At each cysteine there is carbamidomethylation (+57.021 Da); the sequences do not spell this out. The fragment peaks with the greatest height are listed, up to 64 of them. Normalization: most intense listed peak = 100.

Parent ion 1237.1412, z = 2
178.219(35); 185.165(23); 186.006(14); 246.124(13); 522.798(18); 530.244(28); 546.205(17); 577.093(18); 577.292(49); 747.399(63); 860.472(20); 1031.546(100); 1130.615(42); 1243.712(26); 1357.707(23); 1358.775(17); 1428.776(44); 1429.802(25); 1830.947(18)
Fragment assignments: 1031.546 (y11) | 747.399 (y8) | 577.292 (y6) | 1428.776 (y15) | 1130.615 (y12) | 530.244 (b5) | 185.165 (a2) | 860.472 (y9) | 1830.947 (y19)
First choice: LVSDDLDSSLANLVGNLGIGNGTTK
Confidence: 0.90
PTMs: none | Monoisotopic mass: 2472.2708 Da | Explained intensity: 65% | Source protein: Phosphatidylinositol-binding clathrin assembly protein (PICALM, Q13492) | Residues: 535-559

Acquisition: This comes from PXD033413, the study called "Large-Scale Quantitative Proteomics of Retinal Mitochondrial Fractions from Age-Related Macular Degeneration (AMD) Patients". Derived from Homo sapiens. Sample conditions: material: retinal pigment epithelium, organelle-enriched fraction; clinical group: early AMD (Minnesota Grading System stage 2). Enzymatic digestion was performed using trypsin. MS instrument: Orbitrap Fusion Lumos.